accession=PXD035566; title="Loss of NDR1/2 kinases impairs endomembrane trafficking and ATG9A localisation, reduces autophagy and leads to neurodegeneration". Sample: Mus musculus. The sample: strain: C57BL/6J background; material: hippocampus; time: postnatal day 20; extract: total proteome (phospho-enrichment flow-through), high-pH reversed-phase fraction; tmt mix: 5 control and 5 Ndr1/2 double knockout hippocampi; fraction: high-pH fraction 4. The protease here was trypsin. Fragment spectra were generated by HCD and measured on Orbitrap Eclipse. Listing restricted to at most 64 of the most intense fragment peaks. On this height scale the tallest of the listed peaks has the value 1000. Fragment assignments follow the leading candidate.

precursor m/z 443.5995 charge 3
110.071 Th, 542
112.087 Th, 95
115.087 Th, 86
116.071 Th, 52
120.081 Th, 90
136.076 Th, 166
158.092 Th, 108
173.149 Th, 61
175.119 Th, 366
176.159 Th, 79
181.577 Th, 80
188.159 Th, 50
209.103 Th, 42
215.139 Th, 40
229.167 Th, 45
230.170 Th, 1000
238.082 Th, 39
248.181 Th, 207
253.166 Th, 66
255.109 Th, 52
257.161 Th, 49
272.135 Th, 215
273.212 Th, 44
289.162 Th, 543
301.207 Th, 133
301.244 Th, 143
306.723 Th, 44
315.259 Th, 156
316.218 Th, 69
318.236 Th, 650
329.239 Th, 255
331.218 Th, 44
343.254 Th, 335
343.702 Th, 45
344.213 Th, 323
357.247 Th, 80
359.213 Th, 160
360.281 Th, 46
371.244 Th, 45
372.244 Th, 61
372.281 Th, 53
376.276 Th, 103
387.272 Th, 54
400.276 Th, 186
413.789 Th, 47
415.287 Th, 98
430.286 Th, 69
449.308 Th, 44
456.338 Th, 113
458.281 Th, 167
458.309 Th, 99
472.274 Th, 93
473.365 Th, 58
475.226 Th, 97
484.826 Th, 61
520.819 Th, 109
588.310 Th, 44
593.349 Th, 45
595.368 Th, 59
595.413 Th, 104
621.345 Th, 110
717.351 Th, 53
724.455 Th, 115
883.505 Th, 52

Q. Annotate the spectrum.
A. 230.170 [cleaved tag], 289.162 [y2], 175.119 [y1], 343.254 [b1], 272.135 [y2-NH3], 315.259 [a1], 724.455 [b4-NH3], 456.338 [b2], 520.819 [b7++], 158.092 [y1-NH3], 595.413 [b3-NH3], 475.226 [y4], 112.087 [imm. R-NH3], 717.351 [y6], 371.244 [b4++], 588.310 [y5], 306.723 [b3++]

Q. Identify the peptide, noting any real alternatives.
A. {"[TMT6plex]-LLRELADNR": "confident"}

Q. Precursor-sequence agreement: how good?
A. From the calculated m/z, 443.5998, an error of -0.6 ppm follows.

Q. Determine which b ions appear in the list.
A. b1, b2, b3, b4 and b7.